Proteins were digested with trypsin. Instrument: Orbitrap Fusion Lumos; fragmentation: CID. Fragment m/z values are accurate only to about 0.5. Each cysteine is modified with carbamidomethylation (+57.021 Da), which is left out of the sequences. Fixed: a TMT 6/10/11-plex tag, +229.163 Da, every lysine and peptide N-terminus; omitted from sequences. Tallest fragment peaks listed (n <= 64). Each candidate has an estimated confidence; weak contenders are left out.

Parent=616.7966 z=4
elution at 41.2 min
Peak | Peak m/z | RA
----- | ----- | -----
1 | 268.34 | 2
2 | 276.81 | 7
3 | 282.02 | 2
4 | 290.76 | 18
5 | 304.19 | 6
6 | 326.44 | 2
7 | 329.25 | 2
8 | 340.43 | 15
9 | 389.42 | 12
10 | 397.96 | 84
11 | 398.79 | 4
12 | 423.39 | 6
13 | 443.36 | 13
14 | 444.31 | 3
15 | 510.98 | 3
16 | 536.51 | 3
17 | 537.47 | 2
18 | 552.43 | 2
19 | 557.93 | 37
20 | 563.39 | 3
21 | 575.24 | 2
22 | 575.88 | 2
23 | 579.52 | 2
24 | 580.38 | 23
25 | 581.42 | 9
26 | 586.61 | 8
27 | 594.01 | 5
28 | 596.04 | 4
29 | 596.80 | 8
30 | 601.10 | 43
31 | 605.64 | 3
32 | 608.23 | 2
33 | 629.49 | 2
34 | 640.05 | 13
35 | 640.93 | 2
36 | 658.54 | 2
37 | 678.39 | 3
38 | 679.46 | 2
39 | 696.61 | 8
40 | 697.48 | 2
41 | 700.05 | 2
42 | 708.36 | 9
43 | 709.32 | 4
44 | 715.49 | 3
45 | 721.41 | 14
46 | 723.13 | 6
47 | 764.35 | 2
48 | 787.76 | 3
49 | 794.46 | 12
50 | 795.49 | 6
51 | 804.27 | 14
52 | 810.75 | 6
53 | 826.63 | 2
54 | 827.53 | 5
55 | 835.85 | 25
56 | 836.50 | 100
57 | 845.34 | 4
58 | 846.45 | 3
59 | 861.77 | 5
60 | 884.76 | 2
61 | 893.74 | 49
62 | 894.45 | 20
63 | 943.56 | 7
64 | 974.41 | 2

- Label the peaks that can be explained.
  304.19: y_2 +ER, 708.36: y_6, 845.34: y_7 +H, 974.41: y_8 +E, 594.01: y_10(2+) +IV, 658.54: y_11(2+) +E, 835.85: y_14(2+) +PEE, 557.93: y_14(3+), 893.74: y_15(2+) +D, 329.25: b_1 +V, 443.36: b_2 +N, 340.43: b_4(2+) +HV, 794.46: b_5 +D, 397.96: b_5(2+), 640.05: b_9(2+), 696.61: b_10(2+) +I, 586.61: b_13(3+) +VEH, 721.41: b_17(3+), 552.43: a_3, 290.76: b_3(2+) or y_4(2+), 580.38: b_3 or y_4, 444.31: b_2 isotope, 709.32: y_6 isotope, 795.49: b_5 isotope, 846.45: y_7 isotope

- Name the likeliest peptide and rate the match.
  VNHVDPEEEIVEHGAM(ox)EER
Certainty: 99%
Alternative assignments: none found

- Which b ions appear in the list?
  b1, b2, b4, b5, b9, b10, b13 and b17.

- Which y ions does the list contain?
  y2, y6, y7, y8, y10, y11, y14 and y15.